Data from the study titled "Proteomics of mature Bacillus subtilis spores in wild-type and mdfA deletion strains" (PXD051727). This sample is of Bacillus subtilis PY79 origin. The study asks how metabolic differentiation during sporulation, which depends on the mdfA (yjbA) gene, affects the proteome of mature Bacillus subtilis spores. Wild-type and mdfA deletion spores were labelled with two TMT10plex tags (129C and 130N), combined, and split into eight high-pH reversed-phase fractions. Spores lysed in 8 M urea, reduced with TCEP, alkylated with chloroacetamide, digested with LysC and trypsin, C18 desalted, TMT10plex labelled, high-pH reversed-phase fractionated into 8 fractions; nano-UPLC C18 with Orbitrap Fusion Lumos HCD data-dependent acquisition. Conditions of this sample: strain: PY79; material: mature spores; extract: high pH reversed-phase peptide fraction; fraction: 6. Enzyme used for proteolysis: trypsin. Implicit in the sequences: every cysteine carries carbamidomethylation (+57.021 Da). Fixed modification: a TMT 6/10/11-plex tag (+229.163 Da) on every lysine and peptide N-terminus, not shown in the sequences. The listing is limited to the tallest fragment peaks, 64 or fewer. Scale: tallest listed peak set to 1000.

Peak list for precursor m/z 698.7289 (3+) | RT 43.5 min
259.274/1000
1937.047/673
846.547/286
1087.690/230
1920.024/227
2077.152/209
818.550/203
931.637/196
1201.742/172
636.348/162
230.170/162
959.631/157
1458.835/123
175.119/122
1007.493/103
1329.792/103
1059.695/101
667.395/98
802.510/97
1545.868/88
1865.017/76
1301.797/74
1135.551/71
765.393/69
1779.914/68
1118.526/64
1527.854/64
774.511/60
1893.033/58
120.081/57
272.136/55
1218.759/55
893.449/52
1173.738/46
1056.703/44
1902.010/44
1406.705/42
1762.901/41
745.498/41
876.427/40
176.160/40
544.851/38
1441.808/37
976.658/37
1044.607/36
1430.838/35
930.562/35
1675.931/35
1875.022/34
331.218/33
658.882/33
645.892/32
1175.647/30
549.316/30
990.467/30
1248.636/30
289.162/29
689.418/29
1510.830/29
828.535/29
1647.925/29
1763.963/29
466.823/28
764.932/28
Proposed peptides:
* TKGTIQNQESFLNR 99%
Modifications: only the fixed ones; Chemical formula: C85[13C]8H154N24[15N]2O28; Mass error: +0.7 ppm; Explained intensity: 49%; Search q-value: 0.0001; Taxon: Bacillus subtilis; Precursor neutral mass: 2093.165 Da
Annotated peaks: 120.081 Imm-F, 175.119 y(1), 230.170 tag ion, 272.136 y(2)-NH3, 289.162 y(2), 331.218 b(1), 549.316 y(4), 636.348 y(5), 745.498 b(3), 765.393 y(6), 818.550 a(4), 828.535 b(4)-H2O, 846.547 b(4), 876.427 y(7)-NH3, 893.449 y(7), 931.637 a(5), 959.631 b(5), 990.467 y(8)-NH3, 1007.493 y(8), 1059.695 a(6), 1087.690 b(6), 1118.526 y(9)-NH3, 1135.551 y(9), 1173.738 a(7), 1201.742 b(7), 1248.636 y(10), 1301.797 a(8), 1329.792 b(8), 1406.705 y(12), 1430.838 a(9), 1441.808 b(9)-NH3, 1458.835 b(9), 1527.854 b(10)-H2O, 1545.868 b(10), 1763.963 y(13)